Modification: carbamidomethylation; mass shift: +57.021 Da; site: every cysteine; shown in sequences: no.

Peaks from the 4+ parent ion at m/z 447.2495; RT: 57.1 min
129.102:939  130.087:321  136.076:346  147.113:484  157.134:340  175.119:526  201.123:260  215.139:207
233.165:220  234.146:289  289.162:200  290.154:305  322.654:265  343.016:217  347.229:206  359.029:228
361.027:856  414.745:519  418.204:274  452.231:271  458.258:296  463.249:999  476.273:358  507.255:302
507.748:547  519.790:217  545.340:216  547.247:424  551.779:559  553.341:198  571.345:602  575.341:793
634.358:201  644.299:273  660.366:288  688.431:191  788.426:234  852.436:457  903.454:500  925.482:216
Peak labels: 175.12 (y1), 545.34 (y4), 660.37 (y5), 788.43 (y6), 903.45 (y7), 452.23 (y7++), 551.78 (y9++), 458.26 (b4), 571.35 (b5), 507.26 (y8-H2O++), 507.75 (y8-NH3++)
Putative peptide: KLESILAQDQDLKER, 0.99
Modifications: none
Elemental formula: C76H132N22O27
Explained intensity: 29%
Protein match: Probable ATP-dependent RNA helicase DDX10 (DDX10, Q13206)
Organism: Homo sapiens
Observed mass: 1784.969 Da

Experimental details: Derived from Homo sapiens. The sample: material: cells; extract: anti-Flag immunoprecipitation. Peptides were generated by digestion with trypsin. Instrument used: Q Exactive HF. Fragmentation used: HCD.